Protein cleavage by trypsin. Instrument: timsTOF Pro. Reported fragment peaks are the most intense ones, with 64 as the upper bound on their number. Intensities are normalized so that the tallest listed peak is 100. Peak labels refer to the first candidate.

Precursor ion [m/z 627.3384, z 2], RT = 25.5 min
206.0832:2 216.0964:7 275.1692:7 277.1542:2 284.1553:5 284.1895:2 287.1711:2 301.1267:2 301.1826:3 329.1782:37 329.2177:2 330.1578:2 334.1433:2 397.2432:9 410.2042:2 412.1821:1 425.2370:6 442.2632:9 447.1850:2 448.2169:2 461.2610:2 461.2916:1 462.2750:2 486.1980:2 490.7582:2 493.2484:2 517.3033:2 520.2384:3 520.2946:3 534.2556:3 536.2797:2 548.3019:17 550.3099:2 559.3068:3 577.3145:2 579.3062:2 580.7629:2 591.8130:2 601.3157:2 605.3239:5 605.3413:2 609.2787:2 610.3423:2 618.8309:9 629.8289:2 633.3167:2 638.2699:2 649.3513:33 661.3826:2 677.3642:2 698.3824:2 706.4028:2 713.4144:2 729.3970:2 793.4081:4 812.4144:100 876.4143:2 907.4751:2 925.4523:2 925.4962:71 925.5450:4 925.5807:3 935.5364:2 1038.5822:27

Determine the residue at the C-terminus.
It is lysine (K).

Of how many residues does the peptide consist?
The peptide has 12 residues.

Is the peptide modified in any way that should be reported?
No, none to report.

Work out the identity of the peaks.
  216.0964 b2
  275.1692 y3
  277.1542 int(IY)
  301.1826 a3
  329.1782 b3
  425.2370 b4-NH3
  442.2632 b4
  548.3019 y6
  605.3239 b5
  618.8309 precursor-NH3++
  649.3513 y7
  793.4081 b7
  812.4144 y8
  907.4751 y9-H2O
  925.4962 y9
  1038.5822 y10

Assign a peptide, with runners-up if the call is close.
{"TNIIYTSSVAGK": "firm"}

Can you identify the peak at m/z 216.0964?
Assignment for m/z 216.0964: b2, i.e. the first 2 residues (TN), charge 1+.

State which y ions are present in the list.
y3, y6, y7, y8, y9 and y10.

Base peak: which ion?
The annotation at m/z 812.4144 is y8, which stands for the last 8 residues (YTSSVAGK), charge 1+.

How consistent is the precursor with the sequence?
The mass error is -3.2 ppm, as the calculated m/z is 627.3404.